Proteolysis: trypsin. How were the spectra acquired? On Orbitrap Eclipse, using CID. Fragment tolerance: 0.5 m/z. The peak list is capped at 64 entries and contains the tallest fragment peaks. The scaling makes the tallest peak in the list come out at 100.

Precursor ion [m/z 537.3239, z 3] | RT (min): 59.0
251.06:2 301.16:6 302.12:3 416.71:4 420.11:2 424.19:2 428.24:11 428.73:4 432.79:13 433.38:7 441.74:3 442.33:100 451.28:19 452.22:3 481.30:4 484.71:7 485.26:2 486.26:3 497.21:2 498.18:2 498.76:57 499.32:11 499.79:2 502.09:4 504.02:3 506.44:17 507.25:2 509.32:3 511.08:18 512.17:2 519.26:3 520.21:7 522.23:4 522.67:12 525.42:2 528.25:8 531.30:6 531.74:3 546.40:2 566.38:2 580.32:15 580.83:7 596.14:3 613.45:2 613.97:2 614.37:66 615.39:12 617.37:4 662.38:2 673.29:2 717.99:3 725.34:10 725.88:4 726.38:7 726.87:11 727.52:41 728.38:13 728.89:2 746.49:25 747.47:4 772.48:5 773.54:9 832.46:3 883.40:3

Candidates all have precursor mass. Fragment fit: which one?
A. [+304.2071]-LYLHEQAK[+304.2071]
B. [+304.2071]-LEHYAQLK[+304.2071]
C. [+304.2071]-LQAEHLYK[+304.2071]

Answer: C
Matched ions (b and y): 4 for A, 3 for B and 12 for C.

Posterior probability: 99%
Fragment assignments:
432.79 → y4²⁺
442.33 → b5²⁺
451.28 → y1
452.22 → y1 iso1
498.76 → b6²⁺
546.40 → b2
580.32 → b7²⁺
614.37 → y2
615.39 → y2 iso1
617.37 → b3
727.52 → y3
728.38 → y3 iso1
746.49 → b4
747.47 → b4 iso1
883.40 → b5